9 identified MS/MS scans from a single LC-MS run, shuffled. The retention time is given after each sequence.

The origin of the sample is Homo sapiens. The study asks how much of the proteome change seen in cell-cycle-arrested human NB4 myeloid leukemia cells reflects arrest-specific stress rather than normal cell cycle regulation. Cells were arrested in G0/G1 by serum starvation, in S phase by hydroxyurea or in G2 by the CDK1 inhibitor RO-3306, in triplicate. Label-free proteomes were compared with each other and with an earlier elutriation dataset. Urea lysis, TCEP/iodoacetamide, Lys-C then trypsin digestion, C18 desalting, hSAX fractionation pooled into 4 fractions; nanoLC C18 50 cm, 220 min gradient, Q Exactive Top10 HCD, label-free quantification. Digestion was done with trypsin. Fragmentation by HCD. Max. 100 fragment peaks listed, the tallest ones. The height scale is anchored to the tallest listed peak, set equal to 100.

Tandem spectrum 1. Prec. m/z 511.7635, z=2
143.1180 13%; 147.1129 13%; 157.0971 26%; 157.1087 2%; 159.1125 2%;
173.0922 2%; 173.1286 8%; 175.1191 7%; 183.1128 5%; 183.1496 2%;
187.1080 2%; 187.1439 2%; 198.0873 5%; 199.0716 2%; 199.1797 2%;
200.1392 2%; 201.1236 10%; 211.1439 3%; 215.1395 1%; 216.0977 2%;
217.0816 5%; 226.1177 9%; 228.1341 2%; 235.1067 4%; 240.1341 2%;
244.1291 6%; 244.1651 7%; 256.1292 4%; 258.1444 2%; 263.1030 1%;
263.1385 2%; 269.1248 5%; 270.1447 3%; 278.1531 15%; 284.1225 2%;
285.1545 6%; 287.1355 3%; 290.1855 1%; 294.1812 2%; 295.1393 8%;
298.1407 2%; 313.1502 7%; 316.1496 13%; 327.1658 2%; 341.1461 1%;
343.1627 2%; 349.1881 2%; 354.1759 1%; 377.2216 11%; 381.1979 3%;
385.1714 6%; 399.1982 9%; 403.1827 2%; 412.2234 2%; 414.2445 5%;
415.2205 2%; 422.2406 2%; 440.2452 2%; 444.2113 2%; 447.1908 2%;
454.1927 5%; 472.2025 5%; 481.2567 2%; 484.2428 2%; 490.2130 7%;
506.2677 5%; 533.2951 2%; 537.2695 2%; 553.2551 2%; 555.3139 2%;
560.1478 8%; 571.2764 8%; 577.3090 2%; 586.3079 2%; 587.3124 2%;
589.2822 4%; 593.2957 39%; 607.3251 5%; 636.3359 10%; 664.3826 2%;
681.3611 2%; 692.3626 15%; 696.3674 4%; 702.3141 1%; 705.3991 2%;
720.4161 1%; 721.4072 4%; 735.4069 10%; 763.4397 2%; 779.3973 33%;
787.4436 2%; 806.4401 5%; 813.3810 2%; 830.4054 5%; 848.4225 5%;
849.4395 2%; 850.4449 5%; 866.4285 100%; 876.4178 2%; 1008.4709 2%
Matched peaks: y1+ +K at 147.1129, y2+ +M at 278.1531, y3+ +V at 377.2216, y4+ +E at 506.2677, y5+ +S at 593.2957, y6+ +V at 692.3626, y7+ +S at 779.3973, y8+ +S at 866.4285, b1+ +(+43.01)-I at 157.0971, b2+ +S at 244.1291, b8+ at 876.4178, y7-H2O++ at 381.1979, y8-H2O+ at 848.4225, b2-H2O+ at 226.1177, b3-H2O+ at 313.1502, b4-H2O+ at 412.2234, internal-SV-CO at 159.1125, internal-SV at 187.1080, internal-SE-H2O at 199.0716, internal-SE at 217.0816, internal-VSE-H2O at 298.1407, internal-VSE at 316.1496, internal-SVSE at 403.1827, internal-VSEV at 415.2205, internal-SEVM at 447.1908
First choice: (+43.01)-ISSVSEVMK (0.99)
Recorded at 80.4 min

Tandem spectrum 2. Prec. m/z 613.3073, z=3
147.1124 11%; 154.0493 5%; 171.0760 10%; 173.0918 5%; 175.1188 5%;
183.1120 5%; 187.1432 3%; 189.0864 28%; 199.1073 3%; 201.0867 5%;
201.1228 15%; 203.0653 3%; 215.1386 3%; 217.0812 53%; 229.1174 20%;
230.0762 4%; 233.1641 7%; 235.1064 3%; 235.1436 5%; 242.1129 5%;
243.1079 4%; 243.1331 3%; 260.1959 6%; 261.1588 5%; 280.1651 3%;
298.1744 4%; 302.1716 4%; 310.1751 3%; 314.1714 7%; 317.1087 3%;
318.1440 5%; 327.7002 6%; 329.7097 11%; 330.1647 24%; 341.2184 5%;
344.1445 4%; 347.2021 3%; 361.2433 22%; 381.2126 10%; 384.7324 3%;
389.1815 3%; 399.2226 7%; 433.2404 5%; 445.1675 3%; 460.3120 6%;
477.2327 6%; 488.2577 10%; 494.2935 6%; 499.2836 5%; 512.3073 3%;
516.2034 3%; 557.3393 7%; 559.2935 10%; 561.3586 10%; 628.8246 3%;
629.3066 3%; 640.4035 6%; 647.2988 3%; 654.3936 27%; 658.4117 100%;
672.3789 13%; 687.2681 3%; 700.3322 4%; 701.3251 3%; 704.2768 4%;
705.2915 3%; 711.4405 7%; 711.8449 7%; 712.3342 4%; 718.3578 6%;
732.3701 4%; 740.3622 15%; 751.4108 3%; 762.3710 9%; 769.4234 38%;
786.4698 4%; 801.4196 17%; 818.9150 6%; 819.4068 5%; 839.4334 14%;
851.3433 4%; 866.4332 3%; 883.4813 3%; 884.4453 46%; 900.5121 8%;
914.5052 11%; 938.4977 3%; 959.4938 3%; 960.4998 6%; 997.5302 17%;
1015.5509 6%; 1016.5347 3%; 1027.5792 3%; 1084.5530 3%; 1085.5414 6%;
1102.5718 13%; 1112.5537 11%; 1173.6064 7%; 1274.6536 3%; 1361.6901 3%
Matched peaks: y1+ +K at 147.1124, y2+ +I at 260.1959, y3+ +T at 361.2433, y4+ +V at 460.3120, y5+ +T at 561.3586, y6+ +P at 658.4117, y6++ at 329.7097, y7+ +Q at 786.4698, y8+ +N at 900.5121, y10+ +SD at 1102.5718, y11+ +A at 1173.6064, y12+ +T at 1274.6536, y13+ +S at 1361.6901, b2+ +SQ(+0.98) at 217.0812, b3+ +I at 330.1647, b4+ +F at 477.2327, y6-H2O+ at 640.4035, y7-H2O++ at 384.7324, y8-NH3+ at 883.4813, y9-H2O+ at 997.5302, y10-H2O+ at 1084.5530, y10-NH3+ at 1085.5414, y12-H2O++ at 628.8246, b6-H2O+ at 647.2988, a2+ at 189.0864, a3+ at 302.1716, internal-TA at 173.0918, internal-TV-H2O at 183.1120, internal-TI-CO at 187.1432, internal-PT at 199.1073, internal-TV at 201.1228, internal-SD at 203.0653, internal-TI at 215.1386, internal-DN at 230.0762, internal-IF-CO at 233.1641, internal-FS at 235.1064, internal-NQ at 243.1079, internal-Q(+0.98)I at 243.1331, internal-IF at 261.1588, internal-PTV-H2O at 280.1651, internal-PTV at 298.1744, internal-SDN at 317.1087, internal-PTVT at 399.2226, internal-SDNQ at 445.1675, internal-PTVTI at 512.3073
First choice: SQ(+0.98)IFSTASDNQPTVTIK (0.90)
Recorded at 67.4 min

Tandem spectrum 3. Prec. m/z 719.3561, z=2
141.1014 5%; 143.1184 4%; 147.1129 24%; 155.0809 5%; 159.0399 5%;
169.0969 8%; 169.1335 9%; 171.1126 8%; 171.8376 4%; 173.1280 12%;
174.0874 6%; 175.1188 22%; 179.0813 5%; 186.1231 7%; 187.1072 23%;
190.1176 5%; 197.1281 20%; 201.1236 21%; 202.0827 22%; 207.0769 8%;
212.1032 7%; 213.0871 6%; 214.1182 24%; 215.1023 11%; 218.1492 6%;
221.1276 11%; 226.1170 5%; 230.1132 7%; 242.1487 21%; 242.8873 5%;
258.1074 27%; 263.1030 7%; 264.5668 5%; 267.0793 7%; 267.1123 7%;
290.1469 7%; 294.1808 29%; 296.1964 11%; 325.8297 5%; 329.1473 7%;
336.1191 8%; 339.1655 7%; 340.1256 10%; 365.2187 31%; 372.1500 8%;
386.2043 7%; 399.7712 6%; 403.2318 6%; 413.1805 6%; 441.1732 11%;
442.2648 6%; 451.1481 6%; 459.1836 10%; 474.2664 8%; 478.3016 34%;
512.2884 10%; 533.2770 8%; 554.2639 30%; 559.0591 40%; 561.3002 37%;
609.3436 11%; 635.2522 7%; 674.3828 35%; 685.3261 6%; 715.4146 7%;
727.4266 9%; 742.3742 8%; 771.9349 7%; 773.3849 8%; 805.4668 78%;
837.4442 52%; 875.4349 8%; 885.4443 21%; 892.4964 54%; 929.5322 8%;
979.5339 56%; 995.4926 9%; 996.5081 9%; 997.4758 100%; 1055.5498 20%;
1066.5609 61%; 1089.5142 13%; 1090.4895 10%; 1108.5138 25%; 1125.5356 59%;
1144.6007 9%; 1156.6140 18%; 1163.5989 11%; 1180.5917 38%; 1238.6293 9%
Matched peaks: y1+ +K at 147.1129, y2+ +F at 294.1808, y3+ +A at 365.2187, y4+ +L at 478.3016, y5+ +M at 609.3436, y7+ +PV at 805.4668, y7++ at 403.2318, y8+ +S at 892.4964, y9+ +S at 979.5339, y10+ +S at 1066.5609, y11+ +N at 1180.5917, b1+ +(+43.01)-D at 159.0399, b2+ +V at 258.1074, b3+ +N at 372.1500, b4+ +S at 459.1836, b4-H2O+ at 441.1732, a2+ at 230.1132, internal-PVMLA at 512.2884
First choice: (+43.01)-DVNSSSPVMLAFK (0.99)
Probable co-eluting peptide: LSIQC(+57.02)YLSALDR/2 at m/z 719.87, with y1+ at 175.1188, b2+ at 201.1236, y2+ at 290.1469, b4+ at 442.2648, y4+ at 474.2664, y5+ at 561.3002, y6+ at 674.3828, y7+ at 837.4442, y8+ at 997.4758, y9+ at 1125.5356
Recorded at 94.1 min

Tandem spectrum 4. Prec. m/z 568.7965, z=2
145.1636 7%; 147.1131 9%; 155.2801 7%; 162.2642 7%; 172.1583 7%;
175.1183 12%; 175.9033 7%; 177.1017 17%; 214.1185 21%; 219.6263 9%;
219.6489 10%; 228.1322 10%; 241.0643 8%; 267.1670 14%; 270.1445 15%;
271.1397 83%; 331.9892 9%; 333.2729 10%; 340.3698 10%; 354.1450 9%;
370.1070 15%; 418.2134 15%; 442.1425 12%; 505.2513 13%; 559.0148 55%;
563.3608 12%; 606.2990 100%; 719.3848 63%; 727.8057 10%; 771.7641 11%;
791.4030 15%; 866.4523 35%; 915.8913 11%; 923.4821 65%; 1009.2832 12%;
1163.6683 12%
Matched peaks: y1+ +R at 175.1183, y4+ +SGW at 505.2513, y5+ +T at 606.2990, y7+ +FL at 866.4523, b2+ +(+43.01)-GI at 214.1185, b3+ +G at 271.1397
First choice: (+43.01)-GIGFLTSGWR (0.99)
Recorded at 108.5 min

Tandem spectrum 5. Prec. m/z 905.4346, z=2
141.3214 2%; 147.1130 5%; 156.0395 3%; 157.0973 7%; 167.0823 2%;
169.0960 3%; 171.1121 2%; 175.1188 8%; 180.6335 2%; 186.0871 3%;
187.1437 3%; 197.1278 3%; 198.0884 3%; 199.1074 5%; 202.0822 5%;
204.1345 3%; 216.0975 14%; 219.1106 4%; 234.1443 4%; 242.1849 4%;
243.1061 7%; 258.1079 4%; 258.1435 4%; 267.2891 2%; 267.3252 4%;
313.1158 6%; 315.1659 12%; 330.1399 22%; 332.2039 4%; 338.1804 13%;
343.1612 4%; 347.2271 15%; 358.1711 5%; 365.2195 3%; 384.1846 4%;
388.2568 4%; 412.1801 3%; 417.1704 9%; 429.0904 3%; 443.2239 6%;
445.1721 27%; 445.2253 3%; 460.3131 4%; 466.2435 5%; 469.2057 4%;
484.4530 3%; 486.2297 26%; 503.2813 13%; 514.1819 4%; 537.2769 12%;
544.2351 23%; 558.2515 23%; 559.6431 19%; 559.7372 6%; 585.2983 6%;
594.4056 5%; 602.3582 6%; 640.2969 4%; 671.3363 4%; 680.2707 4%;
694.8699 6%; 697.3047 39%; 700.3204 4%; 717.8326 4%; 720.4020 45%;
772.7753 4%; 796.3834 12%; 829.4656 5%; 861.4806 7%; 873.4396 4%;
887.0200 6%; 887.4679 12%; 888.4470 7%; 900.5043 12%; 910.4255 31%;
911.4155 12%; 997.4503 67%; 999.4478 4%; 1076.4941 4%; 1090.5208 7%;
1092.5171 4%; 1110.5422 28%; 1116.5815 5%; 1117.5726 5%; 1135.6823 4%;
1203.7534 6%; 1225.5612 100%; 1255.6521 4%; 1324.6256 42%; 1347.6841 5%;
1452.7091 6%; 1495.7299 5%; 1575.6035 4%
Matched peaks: y1+ +R at 175.1188, y2+ +Y at 338.1804, y3+ +Q at 466.2435, y4+ +A at 537.2769, y5+ +C(+57.02) at 697.3047, y6+ +V at 796.3834, y7+ +N at 910.4255, y8+ +S at 997.4503, y9+ +L at 1110.5422, y10+ +D at 1225.5612, y11+ +V at 1324.6256, y12+ +Q at 1452.7091, b1+ +(+43.01)-I at 157.0973, b3+ +SN at 358.1711, b4+ +Q at 486.2297, b5+ +V at 585.2983, b6+ +D at 700.3204, y5-NH3+ at 680.2707, y9-H2O+ at 1092.5171, y12-H2O++ at 717.8326, b4-NH3+ at 469.2057, internal-SN at 202.0822, internal-NQ at 243.1061, internal-LSN at 315.1659, internal-SNQ at 330.1399, internal-QVD at 343.1612
First choice: (+43.01)-ISNQVDLSNVC(+57.02)AQYR (0.99)
Recorded at 82.8 min

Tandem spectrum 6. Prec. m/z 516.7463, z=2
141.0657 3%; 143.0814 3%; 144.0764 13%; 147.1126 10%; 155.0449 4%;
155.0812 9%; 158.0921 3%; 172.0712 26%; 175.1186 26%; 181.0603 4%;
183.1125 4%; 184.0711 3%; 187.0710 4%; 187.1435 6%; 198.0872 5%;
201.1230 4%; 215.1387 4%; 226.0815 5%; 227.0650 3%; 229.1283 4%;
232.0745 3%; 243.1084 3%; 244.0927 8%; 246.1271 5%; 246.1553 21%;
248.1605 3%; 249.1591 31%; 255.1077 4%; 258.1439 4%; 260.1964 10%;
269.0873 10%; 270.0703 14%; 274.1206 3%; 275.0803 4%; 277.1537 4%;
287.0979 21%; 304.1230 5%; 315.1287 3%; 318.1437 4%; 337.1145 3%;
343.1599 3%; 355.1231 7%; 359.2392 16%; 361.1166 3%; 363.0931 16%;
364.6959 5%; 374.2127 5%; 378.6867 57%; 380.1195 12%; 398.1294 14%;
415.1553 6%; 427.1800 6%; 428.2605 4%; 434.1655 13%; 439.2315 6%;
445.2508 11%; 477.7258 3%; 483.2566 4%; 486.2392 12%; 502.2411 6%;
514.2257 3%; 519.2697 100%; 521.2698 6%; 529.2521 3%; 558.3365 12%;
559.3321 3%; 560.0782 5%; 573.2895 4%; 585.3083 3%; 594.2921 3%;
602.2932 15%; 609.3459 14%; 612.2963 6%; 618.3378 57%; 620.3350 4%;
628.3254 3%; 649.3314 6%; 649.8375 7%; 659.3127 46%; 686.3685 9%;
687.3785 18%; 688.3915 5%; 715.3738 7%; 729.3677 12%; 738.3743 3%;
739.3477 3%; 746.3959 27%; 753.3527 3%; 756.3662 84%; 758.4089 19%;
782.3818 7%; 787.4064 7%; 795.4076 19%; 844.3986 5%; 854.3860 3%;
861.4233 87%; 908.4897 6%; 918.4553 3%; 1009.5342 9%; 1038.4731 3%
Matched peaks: y1+ +R at 175.1186, y2+ +A at 246.1553, y3+ +I at 359.2392, y4+ +C(+57.02) at 519.2697, y5+ +V at 618.3378, y6+ +Q at 746.3959, y7+ +D at 861.4233, b1+ +(+43.01)-Q at 172.0712, b2+ +D at 287.0979, b3+ +Q at 415.1553, b4+ +V at 514.2257, y1-NH3+ at 158.0921, y2-NH3+ at 229.1283, y4-NH3+ at 502.2411, y6-NH3+ at 729.3677, y7-NH3+ at 844.3986, b2-H2O+ at 269.0873, b2-NH3+ at 270.0703, b3-NH3+ at 398.1294, a1+ at 144.0764, internal-DQ at 244.0927, internal-C(+57.02)I-CO at 246.1271, internal-C(+57.02)I at 274.1206, internal-DQV at 343.1599
First choice: (+43.01)-QDQVC(+57.02)IAR (0.99)
Recorded at 51.2 min

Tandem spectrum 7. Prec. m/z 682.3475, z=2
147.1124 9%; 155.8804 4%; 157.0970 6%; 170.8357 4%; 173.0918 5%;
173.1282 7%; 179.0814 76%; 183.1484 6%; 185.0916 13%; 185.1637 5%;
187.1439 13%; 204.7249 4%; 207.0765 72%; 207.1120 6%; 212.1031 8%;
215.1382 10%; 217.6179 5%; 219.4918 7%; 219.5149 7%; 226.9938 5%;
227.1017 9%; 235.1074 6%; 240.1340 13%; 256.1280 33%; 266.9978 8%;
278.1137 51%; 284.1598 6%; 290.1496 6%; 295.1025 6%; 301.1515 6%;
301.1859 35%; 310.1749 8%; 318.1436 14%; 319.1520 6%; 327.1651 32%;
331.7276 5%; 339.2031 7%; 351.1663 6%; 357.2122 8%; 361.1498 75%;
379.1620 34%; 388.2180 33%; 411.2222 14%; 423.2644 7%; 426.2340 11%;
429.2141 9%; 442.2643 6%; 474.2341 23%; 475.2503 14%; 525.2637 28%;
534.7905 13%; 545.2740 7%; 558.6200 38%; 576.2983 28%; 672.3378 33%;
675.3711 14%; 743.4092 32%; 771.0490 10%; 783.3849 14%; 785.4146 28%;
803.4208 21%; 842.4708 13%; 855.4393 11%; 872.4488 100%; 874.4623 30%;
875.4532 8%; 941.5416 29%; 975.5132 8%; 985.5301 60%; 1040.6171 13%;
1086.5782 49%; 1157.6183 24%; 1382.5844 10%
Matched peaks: y1+ +K at 147.1124, y2+ +Y at 310.1749, y3+ +T at 411.2222, y4+ +N at 525.2637, y5+ +F at 672.3378, y6+ +L at 785.4146, y7+ +S at 872.4488, y8+ +L at 985.5301, y9+ +T at 1086.5782, y10+ +A at 1157.6183, b1+ +(+43.01)-Y at 207.0765, b2+ +A at 278.1137, b3+ +T at 379.1620, y9-H2O++ at 534.7905, b3-H2O+ at 361.1498, b4-H2O+ at 474.2341, a1+ at 179.0814, a3+ at 351.1663, internal-AT at 173.0918, internal-TL-CO at 187.1439, internal-TL at 215.1382
First choice: (+43.01)-YATLSLFNTYK (0.99)
Recorded at 107.3 min

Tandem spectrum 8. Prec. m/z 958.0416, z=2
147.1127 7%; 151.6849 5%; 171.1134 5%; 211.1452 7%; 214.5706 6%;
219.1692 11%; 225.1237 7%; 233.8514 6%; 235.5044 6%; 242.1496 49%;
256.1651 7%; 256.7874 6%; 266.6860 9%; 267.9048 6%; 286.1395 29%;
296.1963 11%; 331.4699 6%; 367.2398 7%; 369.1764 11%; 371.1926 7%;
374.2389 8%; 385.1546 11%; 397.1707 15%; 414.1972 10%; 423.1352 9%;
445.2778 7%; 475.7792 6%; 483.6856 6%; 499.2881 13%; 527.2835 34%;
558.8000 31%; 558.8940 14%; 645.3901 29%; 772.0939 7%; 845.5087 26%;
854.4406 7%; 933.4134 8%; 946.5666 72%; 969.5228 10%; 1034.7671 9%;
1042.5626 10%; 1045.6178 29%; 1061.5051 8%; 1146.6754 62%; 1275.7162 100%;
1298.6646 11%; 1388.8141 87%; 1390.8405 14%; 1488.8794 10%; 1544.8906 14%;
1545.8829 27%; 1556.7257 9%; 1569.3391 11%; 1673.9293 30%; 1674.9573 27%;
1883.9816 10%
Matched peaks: y1+ +K at 147.1127, y3+ +NI at 374.2389, y4+ +A at 445.2778, y6+ +SL at 645.3901, y8+ +SL at 845.5087, y9+ +T at 946.5666, y10+ +V at 1045.6178, y11+ +T at 1146.6754, y12+ +E at 1275.7162, y13+ +I at 1388.8141, y15+ +GV at 1544.8906, y16+ +E at 1673.9293, b2+ +LQ at 242.1496, b3+ +E at 371.1926, b5+ +GV at 527.2835, b9+ at 969.5228, b2-NH3+ at 225.1237, a5+ at 499.2881, internal-EGV at 286.1395, internal-QEGV at 414.1972
First choice: LQEGVIETVTSLSLANIK (0.99)
Recorded at 100.0 min

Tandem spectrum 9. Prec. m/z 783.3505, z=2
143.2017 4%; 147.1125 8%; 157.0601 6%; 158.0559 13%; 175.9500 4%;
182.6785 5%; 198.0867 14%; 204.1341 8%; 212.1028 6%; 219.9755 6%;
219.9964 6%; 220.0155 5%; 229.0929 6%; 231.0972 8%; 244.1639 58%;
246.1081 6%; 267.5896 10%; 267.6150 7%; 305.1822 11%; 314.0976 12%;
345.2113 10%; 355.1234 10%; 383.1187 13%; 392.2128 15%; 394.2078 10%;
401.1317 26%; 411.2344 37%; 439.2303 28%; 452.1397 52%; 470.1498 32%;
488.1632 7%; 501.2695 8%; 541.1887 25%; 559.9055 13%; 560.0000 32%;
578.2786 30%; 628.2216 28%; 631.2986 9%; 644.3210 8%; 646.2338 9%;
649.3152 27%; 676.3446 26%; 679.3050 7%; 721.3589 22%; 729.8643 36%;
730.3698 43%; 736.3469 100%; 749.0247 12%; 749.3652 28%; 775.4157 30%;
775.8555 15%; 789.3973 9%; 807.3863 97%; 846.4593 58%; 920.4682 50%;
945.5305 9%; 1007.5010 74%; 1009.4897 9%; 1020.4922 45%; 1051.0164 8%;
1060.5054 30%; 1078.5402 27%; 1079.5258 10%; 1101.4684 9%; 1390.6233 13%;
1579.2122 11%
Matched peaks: y1+ +K at 147.1125, y2+ +G at 204.1341, y3+ +T at 305.1822, y4+ +S at 392.2128, y6+ +GE at 578.2786, y7+ +A at 649.3152, y8+ +S at 736.3469, y9+ +A at 807.3863, y10+ +L at 920.4682, y11+ +S at 1007.5010, y12+ +A at 1078.5402, b3+ +(-17.03)-QDS at 314.0976, b4+ +S at 401.1317, b5+ +S at 488.1632, b7+ +AS at 646.2338, y7-H2O+ at 631.2986, b4-H2O+ at 383.1187, b5-H2O+ at 470.1498, b6-H2O+ at 541.1887, b7-H2O+ at 628.2216, internal-SSA at 246.1081
First choice: (-17.03)-QDSSSASLASAGESTGK (0.99)
Recorded at 49.7 min